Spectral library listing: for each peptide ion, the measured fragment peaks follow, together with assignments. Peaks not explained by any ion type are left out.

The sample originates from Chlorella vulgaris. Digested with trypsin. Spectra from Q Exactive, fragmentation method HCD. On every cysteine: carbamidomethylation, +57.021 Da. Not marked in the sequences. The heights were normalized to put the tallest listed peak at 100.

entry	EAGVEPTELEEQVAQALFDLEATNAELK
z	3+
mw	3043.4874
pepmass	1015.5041
M/Z|rel_int|label
1250.624|100|y11
1103.557|87|y10
746.405|81|y7
875.443|80|y8
339.167|62|b4-H2O
200.103|61|int(AQ)
675.367|59|y6
926.444|58|b9
486.218|53|b5
1363.713|51|y12
988.532|50|y9
1312.590|46|b12
129.102|46|y1-H2O
120.081|40|imm(F)
574.319|39|y5
258.109|39|b3
1055.492|37|b10
101.071|34|imm(Q)
260.197|33|y2
357.176|33|b4
1434.738|30|y13
699.323|30|int(PTELEE)
570.276|30|int(PTELE)
183.077|30|b2-H2O
130.086|29|y1-NH3
371.228|28|y3-H2O
329.182|28|y6-H2O^2
1184.534|27|b11
271.138|26|int(AQA)
468.207|26|b5-H2O
813.356|26|b8
102.055|25|a1
1411.664|24|b13
328.150|23|int(EPT)
201.087|23|b2
147.113|23|y1
376.188|22|int(LFD)
240.098|20|b3-H2O
460.275|20|y4
1037.470|20|b10-H2O
243.134|19|int(EL)
299.172|18|int(QVA)
157.133|17|int(AL-CO)
229.118|17|int(VE)
389.239|17|y3
908.428|16|b9-H2O
129.066|14|int(AG)
171.113|14|int(VA)
310.139|14|int(EPT-H2O)
185.129|14|int(AL)
447.224|8|int(ALFD)
157.098|8|int(GV)
201.124|8|int(VE-CO)
313.186|8|int(QAL)
259.091|8|int(EE)
315.129|8|int(NAE)
1562.804|8|y14
458.220|7|a5
387.149|7|int(EEQ)
286.140|7|int(GVE)
1085.545|7|y10-H2O
172.108|7|int(AQ-CO)
//
Assignment confidence: 0.99

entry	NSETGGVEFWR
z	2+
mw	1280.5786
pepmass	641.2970
M/Z|rel_int|label
850.416|100|y7
951.467|93|y8
120.081|88|imm(F)
102.055|66|imm(E)
175.119|61|y1
202.082|56|b2
1080.512|39|y9
637.310|36|y4
174.087|34|a2
793.400|33|y6
184.072|28|b2-H2O
214.118|24|int(GGV)
508.267|21|y3
313.113|20|b3-H2O
331.126|20|b3
185.055|18|b2-NH3
158.092|14|y1-NH3
736.377|9|y5
361.198|8|y2
//
Assignment confidence: 0.99

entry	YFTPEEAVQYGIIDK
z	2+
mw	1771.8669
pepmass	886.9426
M/Z|rel_int|label
283.143|100|a2
136.076|92|imm(Y)
311.139|71|b2
120.081|63|imm(F)
1361.695|36|y12
129.102|34|y1-H2O
227.103|28|int(PE)
147.113|27|y1
262.140|25|y2
199.107|24|int(TP)
681.343|23|y12^2
836.447|23|y7
708.392|22|y6
356.144|19|int(PEE)
375.223|19|y3
130.086|17|y1-NH3
412.185|17|b3
427.182|16|int(PEEA)
935.508|16|y8
1006.542|16|y9
101.071|15|imm(Q)
545.331|14|y5
143.118|14|int(AV-CO)
171.113|9|int(AV)
181.097|8|int(TP-H2O)
229.118|7|int(ID)
1264.628|7|y11
249.123|7|int(FT)
201.125|7|int(ID-CO)
328.151|6|int(TPE)
722.865|6|y13-H2O^2
200.139|5|int(VQ-CO)
102.055|5|imm(E)
299.173|5|int(AVQ)
228.133|5|int(VQ)
//
Assignment confidence: 0.99

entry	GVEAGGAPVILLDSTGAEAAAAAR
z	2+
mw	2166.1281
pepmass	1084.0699
M/Z|rel_int|label
1625.886|100|y17
1316.678|60|y14
1090.510|47|y12
1203.598|45|y13
975.485|42|y11
1429.769|33|y15
129.102|28|a2
197.128|26|int(PV)
310.212|24|int(PVI)
787.404|20|y9
542.252|20|b7
524.248|19|b7-H2O
169.133|17|int(PV-CO)
514.260|15|a7
157.097|14|b2
423.296|14|int(PVIL)
888.454|14|y10
530.305|13|y6
175.119|11|y1
286.141|9|b3
659.346|8|y7
471.218|8|b6
388.230|8|y4
651.406|7|int(PVILLD)
459.266|5|y5
186.087|5|int(AGG)
357.176|4|b4
246.156|4|y2
414.201|4|b5
257.124|4|int(AGGA)
317.193|4|y3
813.443|4|y17^2
169.097|4|int(AP)
730.375|4|y8
738.375|3|b9
315.129|3|int(EAGG)
804.924|3|y17-NH3^2
329.180|3|a4
268.164|2|int(APV)
129.066|2|int(AG)
//
Assignment confidence: 0.99

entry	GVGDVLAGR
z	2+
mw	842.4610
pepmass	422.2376
M/Z|rel_int|label
129.102|100|a2
687.378|62|y7
515.330|27|y5
416.261|27|y4
157.097|22|b2
303.177|15|y3
175.119|11|y1
272.124|9|int(VGD)
630.357|7|y6
413.232|6|p-H2O^2
232.140|5|y2
286.151|5|y3-NH3
329.145|4|b4
158.091|4|y1-NH3
214.118|3|b3
215.114|3|y2-NH3
399.234|2|y4-NH3
185.165|2|int(VL-CO)
213.159|2|int(VL)
112.087|2|imm(R-NH3)
385.208|2|int(GDVL)
173.056|1|int(GD)
185.129|1|int(LA)
311.135|1|b4-H2O
157.133|1|int(LA-CO)
//
Assignment confidence: 0.99

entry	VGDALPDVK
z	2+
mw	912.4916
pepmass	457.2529
M/Z|rel_int|label
246.181|100|y2
814.430|89|y8
129.102|51|a2
213.087|48|int(PD)
312.154|47|int(PDV)
157.097|45|b2
244.092|43|int(GDA)
272.124|35|b3
757.408|32|y7
642.382|30|y6
147.113|28|y1
571.345|22|y5
357.176|16|int(GDAL)
130.086|13|y1-NH3
343.161|12|b4
315.165|10|a4
361.208|9|y3
228.171|9|y2-H2O
440.253|8|y4-H2O
668.322|8|b7
187.071|8|int(DA)
159.076|7|int(DA-CO)
326.170|7|int(LPD)
185.092|6|int(PD-CO)
300.156|5|int(DAL)
157.133|5|int(AL-CO)
173.056|4|int(GD)
640.330|4|a7
185.128|4|int(AL)
425.237|2|int(LPDV)
796.421|2|y8-H2O
343.197|2|y3-H2O
145.061|1|int(GD-CO)
229.154|1|y2-NH3
101.108|1|imm(K)
//
Assignment confidence: 0.99